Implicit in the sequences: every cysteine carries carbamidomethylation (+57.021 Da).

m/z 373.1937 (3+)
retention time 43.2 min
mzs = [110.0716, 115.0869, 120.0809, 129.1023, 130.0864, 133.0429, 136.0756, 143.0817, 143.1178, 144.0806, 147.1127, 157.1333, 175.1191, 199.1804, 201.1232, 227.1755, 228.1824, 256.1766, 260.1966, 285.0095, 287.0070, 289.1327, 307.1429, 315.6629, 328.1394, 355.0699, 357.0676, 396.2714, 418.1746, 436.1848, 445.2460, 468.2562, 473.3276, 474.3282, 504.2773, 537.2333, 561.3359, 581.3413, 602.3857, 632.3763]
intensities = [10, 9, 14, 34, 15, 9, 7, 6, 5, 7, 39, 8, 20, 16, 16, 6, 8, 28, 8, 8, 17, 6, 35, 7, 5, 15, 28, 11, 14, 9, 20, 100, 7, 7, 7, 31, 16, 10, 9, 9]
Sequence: RVPDITECK
Probability correct: 99%
Molecular formula: C46H80N14O16S | Intensity explained: 55% | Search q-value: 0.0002 | From protein: NADH dehydrogenase [ubiquinone] 1 beta subcomplex subunit 10 (Ndufb10, Q9DCS9) | Protein positions: 70-78 | Species: Mus musculus | Order taken from the database: R1-V2, P3-D4
Peak labels: 120.0809: b2-NH3++; 129.1023: y1-H2O+; 130.0864: y1-NH3+; 133.0429: Imm-C(cam); 147.1127: y1+; 228.1824: a2+; 256.1766: b2+; 289.1327: y2-H2O+; 307.1429: y2+; 418.1746: y3-H2O+; 436.1848: y3+; 468.2562: b4+; 537.2333: y4+; 581.3413: b5+

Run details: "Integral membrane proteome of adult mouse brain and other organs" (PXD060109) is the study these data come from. Organism(s): Mus musculus. Experimental condition: genotype: wild type; material: heart; extract: integral membrane fraction (carbonate-extracted); time: adult. Protease for the digest: trypsin.